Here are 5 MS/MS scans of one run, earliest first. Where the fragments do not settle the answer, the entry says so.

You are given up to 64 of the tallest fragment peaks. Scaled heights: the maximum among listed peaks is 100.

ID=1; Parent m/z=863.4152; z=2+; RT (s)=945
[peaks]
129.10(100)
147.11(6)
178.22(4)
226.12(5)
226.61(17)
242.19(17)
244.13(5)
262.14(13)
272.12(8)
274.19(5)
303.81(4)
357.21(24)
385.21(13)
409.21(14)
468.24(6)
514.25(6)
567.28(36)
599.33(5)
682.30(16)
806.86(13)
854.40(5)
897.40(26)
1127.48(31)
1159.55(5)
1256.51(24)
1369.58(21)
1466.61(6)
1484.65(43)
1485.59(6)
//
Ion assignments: 147.11: y1 +K, 262.14: y2 +D, 409.21: y3 +F, 567.28: y5 +GT, 682.30: y6 +D, 897.40: y8 +SQ, 1127.48: y10 +TQ(+0.98), 1256.51: y11 +E, 1484.65: y13 +DL, 806.86: y14^2+ +K, 242.19: b2 +LK, 357.21: b3 +D, 599.33: b5 +LE, 1159.55: b10, 129.10: y1-H2O, 244.13: y2-H2O, 1466.61: y13-H2O, 514.25: b9-NH3^2+, 854.40: parent-H2O^2+
Interpretation: LKDLETQ(+0.98)SQDGTFDK
Confidence: 0.90
Other candidates: LKDLETQSQ(+0.98)DGTFDK (0.10)
Too few site-determining ions to place the modification firmly.

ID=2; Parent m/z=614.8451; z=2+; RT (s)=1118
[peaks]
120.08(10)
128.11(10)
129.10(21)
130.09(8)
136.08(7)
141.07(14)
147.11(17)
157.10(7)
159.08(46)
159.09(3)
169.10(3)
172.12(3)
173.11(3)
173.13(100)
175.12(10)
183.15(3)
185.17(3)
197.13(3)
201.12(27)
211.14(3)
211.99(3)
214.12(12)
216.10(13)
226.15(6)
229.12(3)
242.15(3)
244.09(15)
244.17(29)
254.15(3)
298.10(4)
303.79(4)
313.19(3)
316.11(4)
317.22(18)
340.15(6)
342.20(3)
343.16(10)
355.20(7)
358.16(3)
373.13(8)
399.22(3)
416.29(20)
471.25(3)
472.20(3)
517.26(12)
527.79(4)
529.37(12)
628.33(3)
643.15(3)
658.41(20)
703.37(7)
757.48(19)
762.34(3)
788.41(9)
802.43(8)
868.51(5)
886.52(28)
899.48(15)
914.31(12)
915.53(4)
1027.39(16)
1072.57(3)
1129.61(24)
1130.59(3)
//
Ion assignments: 147.11: y1 +K, 317.22: y3 +GI, 416.29: y4 +V, 529.37: y5 +I, 658.41: y6 +E, 757.48: y7 +V, 886.52: y8 +E, 1129.61: y10 +GE(+57.02), 157.10: b2 +VG, 343.16: b3 +E(+57.02), 472.20: b4 +E, 130.09: y1-NH3, 868.51: y8-H2O, 527.79: y9-H2O^2+, 129.10: a2, 340.15: internal EVE-H2O, 342.20: internal VEI, 358.16: internal EVE, 373.13: internal GE(+57.02)E, 399.22: internal EIVG, 471.25: internal EVEI
Interpretation: VGE(+57.02)EVEIVGIK
Confidence: 0.75

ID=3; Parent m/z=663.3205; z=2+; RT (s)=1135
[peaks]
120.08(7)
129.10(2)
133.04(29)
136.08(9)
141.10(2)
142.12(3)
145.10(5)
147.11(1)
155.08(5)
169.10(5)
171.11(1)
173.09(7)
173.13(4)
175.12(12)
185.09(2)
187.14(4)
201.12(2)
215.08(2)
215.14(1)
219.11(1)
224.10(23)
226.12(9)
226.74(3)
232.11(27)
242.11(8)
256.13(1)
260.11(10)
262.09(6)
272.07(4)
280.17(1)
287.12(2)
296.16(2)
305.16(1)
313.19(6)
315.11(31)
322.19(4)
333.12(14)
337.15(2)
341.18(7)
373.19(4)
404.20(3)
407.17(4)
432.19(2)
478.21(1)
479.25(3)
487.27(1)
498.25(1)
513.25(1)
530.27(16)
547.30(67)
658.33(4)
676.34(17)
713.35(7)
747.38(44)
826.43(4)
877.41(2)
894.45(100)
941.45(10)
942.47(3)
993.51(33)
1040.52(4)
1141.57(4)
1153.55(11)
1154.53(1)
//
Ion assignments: 175.12: y1 +R, 322.19: y2 +F, 547.30: y4 +PQ, 676.34: y5 +E, 747.38: y6 +A, 894.45: y7 +F, 993.51: y8 +V, 1153.55: y9 +C(+57.02), 173.09: b2 +AT, 333.12: b3 +C(+57.02), 432.19: b4 +V, 305.16: y2-NH3, 530.27: y4-NH3, 658.33: y5-H2O, 877.41: y7-NH3, 155.08: b2-H2O, 315.11: b3-H2O, 145.10: a2, 404.20: a4, 219.11: internal FA, 226.12: internal PQ, 232.11: internal C(+57.02)V-CO, 260.11: internal C(+57.02)V, 262.09: internal TC(+57.02), 373.19: internal PQF, 407.17: internal C(+57.02)VF, 478.21: internal C(+57.02)VFA, 120.08: immonium F, 133.04: immonium C(cam)
Interpretation: ATC(+57.02)VFAEPQFR
Confidence: 0.99

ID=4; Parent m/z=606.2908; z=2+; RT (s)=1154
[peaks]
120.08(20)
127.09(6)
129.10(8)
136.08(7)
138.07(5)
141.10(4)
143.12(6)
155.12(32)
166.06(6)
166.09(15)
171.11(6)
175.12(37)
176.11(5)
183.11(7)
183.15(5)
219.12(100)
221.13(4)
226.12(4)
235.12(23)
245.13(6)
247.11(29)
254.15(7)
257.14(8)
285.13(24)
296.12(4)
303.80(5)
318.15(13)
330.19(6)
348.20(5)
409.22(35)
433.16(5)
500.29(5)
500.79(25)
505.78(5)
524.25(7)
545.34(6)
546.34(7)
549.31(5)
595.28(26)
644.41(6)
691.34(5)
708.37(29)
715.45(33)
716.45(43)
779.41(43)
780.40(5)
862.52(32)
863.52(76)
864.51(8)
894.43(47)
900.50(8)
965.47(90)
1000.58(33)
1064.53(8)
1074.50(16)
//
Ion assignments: 175.12: y1 +R, 409.22: y3 +FS, 524.25: y4 +D, 595.28: y5 +A, 708.37: y6 +L, 779.41: y7 +A, 894.43: y8 +D, 965.47: y9 +A, 1064.53: y10 +V, 247.11: b2 +M(+15.99)V, 318.15: b3 +A, 245.13: y2-NH3, 691.34: y6-NH3, 183.11: b2-CH4SO, 254.15: b3-CH4SO, 219.12: a2, 143.12: internal VA-CO, 171.11: internal VA, 120.08: immonium F
Interpretation: M(+15.99)VADALADFSR
Confidence: 0.99

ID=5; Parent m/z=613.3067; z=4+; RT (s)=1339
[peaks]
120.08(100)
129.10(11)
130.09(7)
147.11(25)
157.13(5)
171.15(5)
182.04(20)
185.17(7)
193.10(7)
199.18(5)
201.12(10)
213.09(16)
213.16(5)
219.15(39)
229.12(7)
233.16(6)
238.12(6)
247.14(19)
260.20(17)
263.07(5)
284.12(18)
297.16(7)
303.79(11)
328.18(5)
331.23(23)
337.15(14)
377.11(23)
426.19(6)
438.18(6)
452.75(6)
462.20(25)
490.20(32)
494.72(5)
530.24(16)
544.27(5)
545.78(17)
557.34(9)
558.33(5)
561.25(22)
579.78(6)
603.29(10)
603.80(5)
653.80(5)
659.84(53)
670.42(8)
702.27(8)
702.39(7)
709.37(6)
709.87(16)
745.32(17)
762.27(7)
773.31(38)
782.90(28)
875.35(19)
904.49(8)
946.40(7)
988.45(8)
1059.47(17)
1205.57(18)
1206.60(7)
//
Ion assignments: 147.11: y1 +K, 260.20: y2 +I, 331.23: y3 +A, 904.49: y7, 452.75: y7^2+, 545.78: y9^2+ +AD, 1205.57: y10 +D, 603.29: y10^2+, 659.84: y11^2+ +I, 709.37: y12^2+ +V, 782.90: y13^2+ +F, 263.07: b2 +DM(+15.99), 377.11: b4 +GG, 490.20: b5 +L, 702.27: b7 +PD, 773.31: b8 +A, 130.09: y1-NH3, 426.19: b5-CH4SO, 462.20: a5, 745.32: a8, 185.17: internal VI-CO, 201.12: internal ID-CO, 213.09: internal PD, 213.16: internal VI, 219.15: internal FV-CO, 229.12: internal ID, 247.14: internal FV, 284.12: internal PDA, 328.18: internal VID, 120.08: immonium F
Interpretation: DM(+15.99)GGLPDALFVIDADHEH(+57.02)IAIK
Confidence: 0.30
Other candidates: DM(+15.99)GGLPDALFVIDADH(+57.02)EHIAIK (0.30); DM(+15.99)GGLPDALFVIDADHE(+57.02)HIAIK (0.15)
Too few site-determining ions to place the modification firmly.

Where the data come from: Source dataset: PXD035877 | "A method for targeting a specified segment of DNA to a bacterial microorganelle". Sample organism: Escherichia coli. The study repurposes the Citrobacter freundii propanediol utilisation (Pdu) microcompartment, expressed in Escherichia coli, to package a specified DNA segment via an engineered LacI repressor targeted into the shell lumen. Twin-Strep-tagged microcompartments were affinity-purified, separated by SDS-PAGE, and selected gel bands were analysed by mass spectrometry to identify shell proteins and the PduD(1-18)-LacI-EGFP fusion. Digest: trypsin. Fragmentation = HCD.